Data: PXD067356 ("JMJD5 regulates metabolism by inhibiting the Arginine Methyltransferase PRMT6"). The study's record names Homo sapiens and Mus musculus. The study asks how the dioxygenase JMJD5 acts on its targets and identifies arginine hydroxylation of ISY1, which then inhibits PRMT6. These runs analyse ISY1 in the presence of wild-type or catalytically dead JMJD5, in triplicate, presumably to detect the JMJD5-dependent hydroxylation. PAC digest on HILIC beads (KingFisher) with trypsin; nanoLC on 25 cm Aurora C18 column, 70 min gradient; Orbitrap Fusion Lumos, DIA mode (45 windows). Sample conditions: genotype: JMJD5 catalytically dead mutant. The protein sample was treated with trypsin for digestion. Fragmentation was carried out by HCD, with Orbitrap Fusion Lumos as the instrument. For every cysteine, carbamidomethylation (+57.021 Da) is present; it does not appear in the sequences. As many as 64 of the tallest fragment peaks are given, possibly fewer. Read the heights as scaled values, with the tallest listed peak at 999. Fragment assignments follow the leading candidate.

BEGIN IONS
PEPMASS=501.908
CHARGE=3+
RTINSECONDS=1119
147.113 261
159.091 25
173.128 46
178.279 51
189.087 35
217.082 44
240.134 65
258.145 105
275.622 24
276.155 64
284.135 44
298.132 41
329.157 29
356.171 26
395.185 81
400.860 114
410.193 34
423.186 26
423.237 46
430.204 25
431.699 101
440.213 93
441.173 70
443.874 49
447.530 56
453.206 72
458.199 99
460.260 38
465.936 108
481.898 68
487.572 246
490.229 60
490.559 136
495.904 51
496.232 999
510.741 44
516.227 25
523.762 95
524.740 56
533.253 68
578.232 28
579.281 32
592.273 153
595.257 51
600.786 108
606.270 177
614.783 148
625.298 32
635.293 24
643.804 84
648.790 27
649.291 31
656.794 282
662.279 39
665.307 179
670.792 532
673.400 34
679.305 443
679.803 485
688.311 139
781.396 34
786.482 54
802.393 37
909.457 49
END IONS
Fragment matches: 147.113 -> y1; 276.155 -> y2; 625.298 -> y4; 781.396 -> y5; 909.457 -> y6; 523.762 -> y7++; 329.157 -> b2; 458.199 -> b3; 595.257 -> b4; 298.132 -> b4++; 440.213 -> b6++; 533.253 -> b7++; 614.783 -> b8++; 679.305 -> b9++; 258.145 -> y2-H2O; 579.281 -> y8-H2O++; 643.804 -> y9-H2O++; 441.173 -> b3-NH3; 578.232 -> b4-NH3; 431.699 -> b6-NH3++; 524.740 -> b7-NH3++; 606.270 -> b8-NH3++; 670.792 -> b9-NH3++; 430.204 -> a3; 495.904 -> prec-H2O+++; 496.232 -> prec-NH3+++; 635.293 -> internal-RWYE; 159.091 -> immonium W; 679.803 -> b9++ M+1
Interpretation: [Carbamyl]-REEHQRWYEK
Probability: 0.75